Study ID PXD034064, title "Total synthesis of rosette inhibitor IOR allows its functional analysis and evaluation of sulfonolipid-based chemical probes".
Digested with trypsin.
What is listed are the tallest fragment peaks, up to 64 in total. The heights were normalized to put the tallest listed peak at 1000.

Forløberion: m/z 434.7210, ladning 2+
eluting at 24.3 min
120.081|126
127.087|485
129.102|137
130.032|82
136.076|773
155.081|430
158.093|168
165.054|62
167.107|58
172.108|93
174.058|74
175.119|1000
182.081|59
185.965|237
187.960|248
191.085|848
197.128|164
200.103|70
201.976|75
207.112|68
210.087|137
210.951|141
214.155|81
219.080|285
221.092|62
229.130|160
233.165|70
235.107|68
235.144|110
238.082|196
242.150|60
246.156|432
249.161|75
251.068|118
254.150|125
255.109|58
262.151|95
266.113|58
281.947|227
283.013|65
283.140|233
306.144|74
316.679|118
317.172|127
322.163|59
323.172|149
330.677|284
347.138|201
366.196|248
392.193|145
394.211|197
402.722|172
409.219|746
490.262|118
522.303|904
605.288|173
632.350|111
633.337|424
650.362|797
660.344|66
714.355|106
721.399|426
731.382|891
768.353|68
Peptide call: M[Oxidation]AQLYAR (confidence 99%)
Modified residues: oxidation on M1
Theoretical neutral mass: 867.4273 Da
Intensity explained: 59%
Cleavages seen: 6 of 6
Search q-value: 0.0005
Protein match: Hydroxyproline-2-epimerase (GCM10007049_23820, A0A918Q193)
Location: 260-266
Organism: Echinicola pacifica
Observed mass: 867.427 Da
Residues the ladder does not order: none
Labelled peaks: [(175.119, "y1+"), (246.156, "y2+"), (409.219, "y3+"), (522.303, "y4+"), (650.362, "y5+"), (721.399, "y6+"), (219.080, "b2+"), (347.138, "b3+"), (158.093, "y1-NH3+"), (229.130, "y2-NH3+"), (392.193, "y3-NH3+"), (633.337, "y5-NH3+"), (317.172, "y5-NH3++"), (155.081, "b2-CH4SO+"), (283.140, "b3-CH4SO+"), (191.085, "a2+"), (402.722, "parent-CH4SO++"), (172.108, "internal AQ-CO"), (200.103, "internal AQ"), (207.112, "internal YA-CO"), (214.155, "internal QL-CO"), (235.107, "internal YA"), (242.150, "internal QL"), (136.076, "immonium Y")]